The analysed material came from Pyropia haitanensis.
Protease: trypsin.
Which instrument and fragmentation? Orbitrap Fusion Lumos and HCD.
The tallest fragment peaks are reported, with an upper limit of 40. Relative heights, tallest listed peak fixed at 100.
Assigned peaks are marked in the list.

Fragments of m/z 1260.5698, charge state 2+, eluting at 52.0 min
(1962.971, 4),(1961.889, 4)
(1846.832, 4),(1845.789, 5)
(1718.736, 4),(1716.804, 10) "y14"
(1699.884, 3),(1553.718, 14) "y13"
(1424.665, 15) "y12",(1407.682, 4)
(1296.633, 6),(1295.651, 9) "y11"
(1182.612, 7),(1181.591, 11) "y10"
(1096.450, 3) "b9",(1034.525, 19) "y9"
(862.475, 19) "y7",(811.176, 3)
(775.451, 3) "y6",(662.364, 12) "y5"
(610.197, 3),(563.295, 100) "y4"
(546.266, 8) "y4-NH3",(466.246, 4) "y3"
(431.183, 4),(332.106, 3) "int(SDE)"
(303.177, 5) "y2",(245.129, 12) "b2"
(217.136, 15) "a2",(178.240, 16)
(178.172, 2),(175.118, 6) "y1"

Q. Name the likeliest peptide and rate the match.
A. MLLDSDEYEENFGDSIVPYQR
Match probability: 0.99

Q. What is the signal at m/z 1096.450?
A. Assignment for m/z 1096.450: b9, i.e. the first 9 residues (MLLDSDEYE), charge 1+.

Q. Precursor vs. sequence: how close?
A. That is an error of +3.5 ppm, since the calculated m/z is 1260.5654.